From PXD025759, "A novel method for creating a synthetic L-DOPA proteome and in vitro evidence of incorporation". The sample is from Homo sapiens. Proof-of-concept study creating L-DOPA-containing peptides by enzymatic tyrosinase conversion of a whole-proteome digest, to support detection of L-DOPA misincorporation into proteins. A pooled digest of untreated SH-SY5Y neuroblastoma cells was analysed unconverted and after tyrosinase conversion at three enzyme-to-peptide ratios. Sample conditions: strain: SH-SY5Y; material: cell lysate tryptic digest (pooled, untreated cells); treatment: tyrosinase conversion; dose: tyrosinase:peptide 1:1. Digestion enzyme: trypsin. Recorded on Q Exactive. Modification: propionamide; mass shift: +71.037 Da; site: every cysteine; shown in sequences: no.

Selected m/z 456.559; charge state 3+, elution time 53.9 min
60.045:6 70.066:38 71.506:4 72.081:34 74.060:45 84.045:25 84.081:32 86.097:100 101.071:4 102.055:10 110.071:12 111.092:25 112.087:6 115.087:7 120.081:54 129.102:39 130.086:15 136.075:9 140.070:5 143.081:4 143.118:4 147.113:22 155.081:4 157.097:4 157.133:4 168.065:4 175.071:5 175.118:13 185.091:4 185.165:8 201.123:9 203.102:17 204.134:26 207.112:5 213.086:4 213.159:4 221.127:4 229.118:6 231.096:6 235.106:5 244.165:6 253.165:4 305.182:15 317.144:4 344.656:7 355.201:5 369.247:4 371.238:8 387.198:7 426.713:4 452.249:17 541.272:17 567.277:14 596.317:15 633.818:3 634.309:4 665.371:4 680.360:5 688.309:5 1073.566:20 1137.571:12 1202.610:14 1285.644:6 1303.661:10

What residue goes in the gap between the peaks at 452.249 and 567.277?
The residue matching the gap of 115.028 is aspartate (D), residue mass 115.027.

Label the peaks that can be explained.
147.113	y1+
74.060	y1++
204.134	y2+
305.182	y3+
452.249	y4+
567.277	y5+
680.360	y6+
1137.571	y10+
231.096	b2+
387.198	b3+
541.272	b5+
688.309	b6+
344.656	b6++
129.102	y1-H2O+
130.086	y1-NH3+
1073.566	y10-CH4SO+
1202.610	y11-CH4SO+
213.086	b2-H2O+
203.102	a2+
155.081	internal PG
201.123	internal LD-CO
229.118	internal LD
70.066	imm(P)
84.045	imm(E-H2O)
84.081	imm(K-NH3)
86.097	imm(L/I)
102.055	imm(E)
112.087	imm(R-NH3)
120.081	imm(F)

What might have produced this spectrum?
TERPGM[Oxidation]LDFTGK
Probability: 0.99
Also possible: none in contention

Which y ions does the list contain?
y1, y2, y3, y4, y5, y6 and y10.

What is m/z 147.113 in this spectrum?
m/z 147.113 corresponds to y1+, i.e. the last residue (K), charge 1+.

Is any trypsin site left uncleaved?
Count: 0.